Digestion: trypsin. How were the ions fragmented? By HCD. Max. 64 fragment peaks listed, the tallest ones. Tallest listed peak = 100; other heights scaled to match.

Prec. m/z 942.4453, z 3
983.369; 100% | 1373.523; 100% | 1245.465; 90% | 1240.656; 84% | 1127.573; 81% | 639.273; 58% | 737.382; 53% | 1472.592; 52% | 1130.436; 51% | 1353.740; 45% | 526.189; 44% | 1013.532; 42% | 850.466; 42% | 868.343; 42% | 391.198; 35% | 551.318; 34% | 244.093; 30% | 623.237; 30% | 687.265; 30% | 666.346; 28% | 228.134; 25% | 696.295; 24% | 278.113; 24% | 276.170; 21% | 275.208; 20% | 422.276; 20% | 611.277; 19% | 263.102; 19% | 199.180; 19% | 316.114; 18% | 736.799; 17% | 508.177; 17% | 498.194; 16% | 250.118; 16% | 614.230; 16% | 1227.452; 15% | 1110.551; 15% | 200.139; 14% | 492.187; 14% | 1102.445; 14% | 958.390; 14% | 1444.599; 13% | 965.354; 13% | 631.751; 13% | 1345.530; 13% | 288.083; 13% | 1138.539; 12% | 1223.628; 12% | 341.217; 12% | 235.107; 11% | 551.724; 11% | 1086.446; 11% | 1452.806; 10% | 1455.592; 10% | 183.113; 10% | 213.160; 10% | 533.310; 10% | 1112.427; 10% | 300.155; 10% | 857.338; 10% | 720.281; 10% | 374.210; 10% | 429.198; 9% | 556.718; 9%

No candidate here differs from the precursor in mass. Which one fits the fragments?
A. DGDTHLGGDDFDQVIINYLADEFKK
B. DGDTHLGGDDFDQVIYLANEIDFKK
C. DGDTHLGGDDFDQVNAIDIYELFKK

Candidate A.

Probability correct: 99%
What each peak is:
- internal-QV-CO, 200.139
- internal-VI, 213.160
- internal-QV, 228.134
- internal-DF-CO, 235.107
- internal-DQ, 244.093
- internal-NY-CO, 250.118
- internal-DF, 263.102
- y_2, 275.208
- internal-FK, 276.170
- internal-NY, 278.113
- b_3, 288.083
- internal-LAD, 300.155
- internal-ADE, 316.114
- internal-QVI, 341.217
- internal-INY, 391.198
- y_3, 422.276
- internal-LADE, 429.198
- b_10(2+), 492.187
- a_5, 498.194
- b_5-H2O, 508.177
- b_5, 526.189
- y_4-H2O, 533.310
- y_4, 551.318
- b_11-H2O(2+), 556.718
- a_6, 611.277
- b_12-H2O(2+), 614.230
- b_12(2+), 623.237
- b_6, 639.273
- y_5, 666.346
- b_13(2+), 687.265
- b_7, 696.295
- b_14(2+), 736.799
- y_6, 737.382
- y_7, 850.466
- b_9, 868.343
- b_10-H2O, 965.354
- b_10, 983.369
- y_8, 1013.532
- a_11, 1102.445
- y_9-NH3, 1110.551
- b_11-H2O, 1112.427
- y_9, 1127.573
- b_11, 1130.436
- y_10-NH3, 1223.628
- b_12-H2O, 1227.452
- y_10, 1240.656
- b_12, 1245.465
- a_13, 1345.530
- y_11, 1353.740
- b_13, 1373.523
- a_14, 1444.599
- y_12, 1452.806
- b_14, 1472.592